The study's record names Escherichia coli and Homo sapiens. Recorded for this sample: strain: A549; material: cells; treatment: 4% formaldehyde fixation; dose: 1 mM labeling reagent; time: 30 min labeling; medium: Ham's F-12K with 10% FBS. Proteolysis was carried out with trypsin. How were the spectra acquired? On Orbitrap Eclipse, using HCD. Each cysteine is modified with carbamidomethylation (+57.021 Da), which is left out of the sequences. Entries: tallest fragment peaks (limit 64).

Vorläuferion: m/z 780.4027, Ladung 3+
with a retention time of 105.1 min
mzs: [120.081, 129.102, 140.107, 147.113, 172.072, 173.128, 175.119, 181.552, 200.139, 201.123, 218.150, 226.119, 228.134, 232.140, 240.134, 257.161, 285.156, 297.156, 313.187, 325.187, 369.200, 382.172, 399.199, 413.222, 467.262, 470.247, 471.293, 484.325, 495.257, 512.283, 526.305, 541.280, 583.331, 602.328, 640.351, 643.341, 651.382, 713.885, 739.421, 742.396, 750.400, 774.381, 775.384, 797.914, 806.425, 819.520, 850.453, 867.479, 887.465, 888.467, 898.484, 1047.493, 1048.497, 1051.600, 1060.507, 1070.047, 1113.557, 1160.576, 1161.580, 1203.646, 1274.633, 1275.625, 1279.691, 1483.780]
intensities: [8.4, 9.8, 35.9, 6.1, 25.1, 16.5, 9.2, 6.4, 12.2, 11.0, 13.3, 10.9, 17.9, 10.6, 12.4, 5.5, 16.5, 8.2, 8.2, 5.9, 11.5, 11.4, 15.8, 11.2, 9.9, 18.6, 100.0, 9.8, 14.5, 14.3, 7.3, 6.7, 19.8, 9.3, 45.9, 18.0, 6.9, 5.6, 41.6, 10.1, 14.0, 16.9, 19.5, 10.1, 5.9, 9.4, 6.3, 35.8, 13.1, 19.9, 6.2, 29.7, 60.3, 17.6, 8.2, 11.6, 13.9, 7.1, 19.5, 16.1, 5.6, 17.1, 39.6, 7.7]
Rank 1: ISGGNDK[Propionyl]QGFPMK[Propionyl]QGVLTHGR
Estimated confidence: 0.90
Modifications: propionylation on K7 and propionylation on K13
Formula: C101H163N31O31S
Theoretical neutral mass: 2338.1852 Da
Precursor mass error: +0.5 ppm
Explained intensity: 41%
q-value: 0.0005
Source protein: Small ribosomal subunit protein eS6 (RPS6, P62753)
Location: 52-72
Taxon: Homo sapiens
Ion assignments: [(175.119, "y1+ +R"), (232.140, "y2+ +G"), (369.200, "y3+ +H"), (470.247, "y4+ +T"), (583.331, "y5+ +L"), (739.421, "y7+ +GV"), (867.479, "y8+ +Q"), (1051.600, "y9+ +K[Propionyl]"), (526.305, "y9++"), (1279.691, "y11+ +PM"), (640.351, "y11++"), (713.885, "y12++ +F"), (1483.780, "y13+ +G"), (742.396, "y13++"), (806.425, "y14++ +Q"), (898.484, "y15++ +K[Propionyl]"), (1070.047, "y19++"), (1113.557, "y20++ +S"), (201.123, "b2+ +IS"), (1060.507, "b10+"), (850.453, "y8-NH3+"), (797.914, "y14-NH3++"), (240.134, "b3-H2O+"), (297.156, "b4-H2O+"), (173.128, "a2+"), (285.156, "internal QGV"), (413.222, "internal PMK[Propionyl]"), (541.280, "internal PMK[Propionyl]Q"), (120.081, "imm F")]